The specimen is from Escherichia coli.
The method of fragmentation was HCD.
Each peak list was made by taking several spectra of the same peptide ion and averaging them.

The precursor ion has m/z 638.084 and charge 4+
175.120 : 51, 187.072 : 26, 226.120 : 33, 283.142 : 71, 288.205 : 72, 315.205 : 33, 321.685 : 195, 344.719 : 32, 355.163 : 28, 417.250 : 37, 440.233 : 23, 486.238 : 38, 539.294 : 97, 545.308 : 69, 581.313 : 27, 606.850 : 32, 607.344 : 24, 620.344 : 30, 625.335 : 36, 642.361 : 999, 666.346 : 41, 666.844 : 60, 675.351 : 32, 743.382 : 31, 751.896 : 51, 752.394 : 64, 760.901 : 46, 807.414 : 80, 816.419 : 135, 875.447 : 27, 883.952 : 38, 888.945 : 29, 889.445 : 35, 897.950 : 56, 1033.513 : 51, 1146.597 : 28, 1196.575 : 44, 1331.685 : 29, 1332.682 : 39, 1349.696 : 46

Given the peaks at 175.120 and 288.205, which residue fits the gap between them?
The spacing comes out at 113.085. That corresponds to leucine or isoleucine (L/I), residue mass 113.084.

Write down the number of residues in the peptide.
Residue count: 21.

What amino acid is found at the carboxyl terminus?
R, arginine.

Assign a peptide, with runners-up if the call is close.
{"EGIWIEKLEHNPGQYIPQELR": "near certain, 99%"}

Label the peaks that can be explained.
175.120  y1
187.072  b2
226.120  int. PQ
283.142  int. PGQ
288.205  y2
321.685  y5(2+)
355.163  int. PQE
417.250  y3
486.238  b4
545.308  y4
581.313  b5-18
625.335  y5-17
642.361  y5
666.346  b11-18(2+)
666.844  b11-17(2+)
675.351  b11(2+)
743.382  b13-18(2+)
752.394  b13(2+)
816.419  b14(2+)
888.945  b15-18(2+)
889.445  b15-17(2+)
897.950  b15(2+)
1331.685  b11-18
1332.682  b11-18 13C
1349.696  b11

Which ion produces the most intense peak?
The peak at m/z 642.361 belongs to y5, i.e. the last 5 residues (PQELR), charge 1+.

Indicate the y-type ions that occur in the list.
y1, y2, y3, y4 and y5.

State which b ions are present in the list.
b2, b4, b11, b13, b14 and b15.

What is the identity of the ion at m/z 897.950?
m/z: 897.950 | Ion: b15(2+) | Description: the first 15 residues (EGIWIEKLEHNPGQY), charge 2+